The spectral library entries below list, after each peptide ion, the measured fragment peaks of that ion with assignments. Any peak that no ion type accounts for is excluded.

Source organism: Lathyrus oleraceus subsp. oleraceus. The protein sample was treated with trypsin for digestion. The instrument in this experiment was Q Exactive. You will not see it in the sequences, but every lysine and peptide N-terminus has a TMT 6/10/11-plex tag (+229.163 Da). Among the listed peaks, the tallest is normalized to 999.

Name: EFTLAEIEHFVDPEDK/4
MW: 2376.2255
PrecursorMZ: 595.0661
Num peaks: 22
110.072 999 immonium H
120.081 249 immonium F
201.087 108 internal AE
230.170 413 tag ion
249.100 98 internal EH-18
267.108 159 internal EH
331.218 111 a1
342.129 141 internal DPE
359.215 215 b1
376.275 893 y1
478.286 147 a2
491.301 782 y2
506.281 305 b2
589.319 362 b3-18
602.336 272 y3-18
607.329 786 b3
620.346 222 y3
717.399 213 y4
720.414 559 b4
791.449 486 b5
920.497 613 b6
1162.627 466 b8
Probability: 99%

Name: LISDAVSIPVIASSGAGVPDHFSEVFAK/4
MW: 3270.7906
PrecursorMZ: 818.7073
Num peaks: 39
110.072 270 immonium H
120.081 198 immonium F
169.134 444 internal PV-28
197.129 491 internal PV
230.170 324 tag ion
253.093 47 internal DH
257.140 38 internal HF-28
285.134 83 internal HF
310.212 175 internal IPV
315.259 77 a1
343.254 229 b1
350.145 152 internal PDH
376.276 319 y1
381.250 75 internal PVIA
430.287 42 y2-17
447.313 261 y2
456.339 192 b2
497.214 63 internal PDHF
543.370 80 b3
584.248 34 internal PDHFS
594.382 397 y3
658.397 763 b4
693.450 152 y4
701.440 33 a5
713.290 83 internal PDHFSE
729.434 833 b5
800.511 42 a6
822.492 106 y5
828.503 339 b6
887.541 43 a7
897.524 999 b7-18
909.526 331 y6
915.535 486 b7
1010.609 246 b8-18
1028.618 115 b8
1056.596 226 y7
1193.652 229 y8
1387.730 59 y10-18
1405.730 485 y10
Probability: 99%

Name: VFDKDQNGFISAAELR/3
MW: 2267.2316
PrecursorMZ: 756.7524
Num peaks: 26
120.081 116 immonium F
158.092 185 y1-17
175.119 701 y1
230.170 999 tag ion
271.177 97 y2-17
288.203 445 y2
301.244 194 a1
329.239 172 b1
591.334 286 b3
646.351 113 y6
759.436 65 y7
906.498 86 y8
948.592 73 b4
963.524 117 y9
1063.620 425 b5
1077.565 74 y10
1191.679 96 b6
1205.630 188 y11
1305.722 125 b7
1362.743 321 b8
1481.815 322 a9
1509.807 280 b9
1622.894 84 b10
1677.918 122 y13
1691.919 111 b11-18
1709.923 70 b11
Probability: 99%

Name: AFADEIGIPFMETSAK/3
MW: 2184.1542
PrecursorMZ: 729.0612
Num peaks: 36
120.081 102 immonium F
217.133 516 internal PF-28
230.170 361 tag ion
233.095 33 internal ME-28
245.128 467 internal PF
251.121 62 internal FM-28
261.090 49 internal ME
273.212 70 a1
279.116 25 internal FM
301.207 199 b1
344.127 19 internal MET-18
362.138 19 internal MET
376.168 84 internal PFM
376.275 343 y1
420.280 66 a2
447.313 281 y2
448.275 179 b2
491.319 28 a3
505.210 57 internal PFME
519.313 133 b3
534.344 331 y3
617.380 22 y4-18
634.339 761 b4
635.392 361 y4
735.387 218 a5
746.427 81 y5-18
763.382 999 b5
764.436 185 y5
848.472 105 a6
876.465 295 b6
895.475 206 y6
933.487 966 b7
1018.576 85 a8
1042.543 91 y7
1046.572 147 b8
1139.597 128 y8
Probability: 99%